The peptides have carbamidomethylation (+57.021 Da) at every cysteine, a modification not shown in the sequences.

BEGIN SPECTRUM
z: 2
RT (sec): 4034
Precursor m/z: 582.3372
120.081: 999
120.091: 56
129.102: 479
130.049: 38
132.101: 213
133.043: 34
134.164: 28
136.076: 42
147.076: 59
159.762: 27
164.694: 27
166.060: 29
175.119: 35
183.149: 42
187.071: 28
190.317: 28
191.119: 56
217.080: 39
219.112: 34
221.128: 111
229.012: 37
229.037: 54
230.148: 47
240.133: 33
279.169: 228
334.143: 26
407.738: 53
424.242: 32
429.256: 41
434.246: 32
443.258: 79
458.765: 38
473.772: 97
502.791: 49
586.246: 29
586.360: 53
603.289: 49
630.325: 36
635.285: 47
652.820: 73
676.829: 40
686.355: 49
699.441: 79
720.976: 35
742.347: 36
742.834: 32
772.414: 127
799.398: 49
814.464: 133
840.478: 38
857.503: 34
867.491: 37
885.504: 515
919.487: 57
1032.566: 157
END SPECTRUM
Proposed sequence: KKISELDAFL (confidence 99%)
Modified residues: none
Elemental formula: C54H90N12O16
Error: +0.1 ppm
Intensity explained: 56%
Bonds covered: 5 of 9
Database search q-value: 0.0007
Protein's organism: Homo sapiens
Assignments: 120.081 = F immonium | 132.101 = y(1) | 187.071 = int DA | 191.119 = int AF-28 | 217.080 = int SE | 219.112 = int AF | 279.169 = y(2) | 407.738 = b(7)^2 | 434.246 = b(8)-18^2 | 443.258 = b(8)^2 | 586.360 = b(5) | 699.441 = b(6) | 814.464 = b(7) | 857.503 = a(8) | 867.491 = b(8)-18 | 885.504 = b(8) | 1032.566 = b(9)

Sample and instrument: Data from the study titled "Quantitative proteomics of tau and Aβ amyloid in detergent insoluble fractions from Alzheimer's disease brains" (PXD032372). Sample: Homo sapiens. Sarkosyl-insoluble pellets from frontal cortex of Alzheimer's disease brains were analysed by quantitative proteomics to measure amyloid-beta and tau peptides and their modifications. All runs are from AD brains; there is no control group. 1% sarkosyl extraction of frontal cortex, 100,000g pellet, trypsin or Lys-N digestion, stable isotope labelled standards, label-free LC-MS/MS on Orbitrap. Experimental condition: material: frontal cortex; clinical group: Alzheimer's disease. Proteolysis was carried out with Lys-N. Fragmentation: HCD; instrument: Orbitrap Eclipse.